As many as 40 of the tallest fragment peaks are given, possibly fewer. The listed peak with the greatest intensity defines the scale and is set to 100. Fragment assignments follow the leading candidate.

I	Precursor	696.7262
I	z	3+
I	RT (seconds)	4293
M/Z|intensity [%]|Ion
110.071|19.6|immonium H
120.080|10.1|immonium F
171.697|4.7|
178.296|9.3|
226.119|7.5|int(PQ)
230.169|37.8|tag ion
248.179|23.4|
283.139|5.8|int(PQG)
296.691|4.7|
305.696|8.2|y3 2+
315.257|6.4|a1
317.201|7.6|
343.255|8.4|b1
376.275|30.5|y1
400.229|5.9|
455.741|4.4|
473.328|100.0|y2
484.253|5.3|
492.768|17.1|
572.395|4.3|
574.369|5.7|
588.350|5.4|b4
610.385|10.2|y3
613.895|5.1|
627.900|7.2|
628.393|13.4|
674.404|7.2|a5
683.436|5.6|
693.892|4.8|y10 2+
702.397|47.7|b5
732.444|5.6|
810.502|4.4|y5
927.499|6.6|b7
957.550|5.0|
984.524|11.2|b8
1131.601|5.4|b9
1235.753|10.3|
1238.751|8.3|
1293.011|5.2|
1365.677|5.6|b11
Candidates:
  [+229.1629]-ITSGNPQGFFSIHPK[+229.1629] | 0.99
Elemental formula: C91[13C]8H152N22[15N]2O25 | Calculated mass: 2087.1570 Da | Precursor mass error: -0.1 ppm | Backbone bonds with an ion: 11 of 14 | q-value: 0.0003 | Order not shown by the fragments: T2-G4, P6-Q7

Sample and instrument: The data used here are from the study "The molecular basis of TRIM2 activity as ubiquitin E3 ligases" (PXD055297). The study covers Homo sapiens and Mus musculus. Recorded for this sample: method: TMT isobaric labelling, high pH reversed-phase fractionation, nanoLC-MS/MS DDA; fraction: fraction 7. Protease for the digest: trypsin. Dissociation method: HCD.